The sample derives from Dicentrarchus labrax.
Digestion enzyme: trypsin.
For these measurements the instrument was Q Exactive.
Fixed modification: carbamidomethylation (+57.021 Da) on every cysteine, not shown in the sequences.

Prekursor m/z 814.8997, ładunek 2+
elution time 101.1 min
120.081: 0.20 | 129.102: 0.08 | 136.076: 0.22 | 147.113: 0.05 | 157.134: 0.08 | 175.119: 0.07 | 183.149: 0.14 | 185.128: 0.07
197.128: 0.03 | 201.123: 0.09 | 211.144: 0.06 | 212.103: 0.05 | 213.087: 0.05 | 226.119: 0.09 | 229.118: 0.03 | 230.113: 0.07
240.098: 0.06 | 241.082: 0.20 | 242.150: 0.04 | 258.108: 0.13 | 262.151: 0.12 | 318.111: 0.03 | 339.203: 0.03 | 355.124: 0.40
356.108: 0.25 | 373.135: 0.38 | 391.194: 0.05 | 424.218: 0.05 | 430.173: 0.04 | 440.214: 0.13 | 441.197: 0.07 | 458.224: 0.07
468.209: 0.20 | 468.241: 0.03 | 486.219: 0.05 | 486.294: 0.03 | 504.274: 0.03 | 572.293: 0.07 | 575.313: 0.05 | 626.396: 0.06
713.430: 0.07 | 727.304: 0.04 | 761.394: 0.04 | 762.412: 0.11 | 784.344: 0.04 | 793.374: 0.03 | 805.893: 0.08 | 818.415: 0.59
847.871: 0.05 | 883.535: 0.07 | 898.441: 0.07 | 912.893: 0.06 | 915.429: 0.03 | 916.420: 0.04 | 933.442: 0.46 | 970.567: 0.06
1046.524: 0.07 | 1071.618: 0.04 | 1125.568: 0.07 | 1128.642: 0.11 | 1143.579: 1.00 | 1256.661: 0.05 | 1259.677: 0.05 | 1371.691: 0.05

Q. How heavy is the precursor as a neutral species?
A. 1627.785 Da, found by subtracting 1.00728 from the m/z and multiplying the difference by 2.

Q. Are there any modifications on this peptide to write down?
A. Yes. To be listed: deamidation on N7.

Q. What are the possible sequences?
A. QEDIPIN(deam)GWAIESR
Probability correct: 0.99
Close rivals: none

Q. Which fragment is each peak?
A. {"175.119": "y1+", "262.151": "y2+", "391.194": "y3+", "504.274": "y4+", "575.313": "y5+", "761.394": "y6+", "818.415": "y7+", "933.442": "y8+", "1046.524": "y9+", "1143.579": "y10+", "572.293": "y10++", "1256.661": "y11+", "1371.691": "y12+", "258.108": "b2+", "373.135": "b3+", "486.219": "b4+", "915.429": "y8-H2O+", "916.420": "y8-NH3+", "458.224": "y8-H2O++", "1125.568": "y10-H2O+", "240.098": "b2-H2O+", "241.082": "b2-NH3+", "355.124": "b3-H2O+", "356.108": "b3-NH3+", "468.209": "b4-H2O+", "793.374": "b7-H2O+", "230.113": "a2+", "805.893": "precursor-H2O++", "157.134": "internal-AI-CO", "183.149": "internal-IP-CO", "185.128": "internal-AI", "201.123": "internal-DI-CO", "211.144": "internal-IP", "229.118": "internal-DI", "430.173": "internal-N(deam)GWA"}

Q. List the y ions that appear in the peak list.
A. y1, y2, y3, y4, y5, y6, y7, y8, y9, y10, y11 and y12.

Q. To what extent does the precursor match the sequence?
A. Referenced to the computed m/z of 814.8994, the error is +0.4 ppm.

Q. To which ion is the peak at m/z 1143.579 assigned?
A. m/z 1143.579 = y10+; the last 10 residues (PINGWAIESR), charge 1+.

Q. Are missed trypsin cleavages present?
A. Count: 0.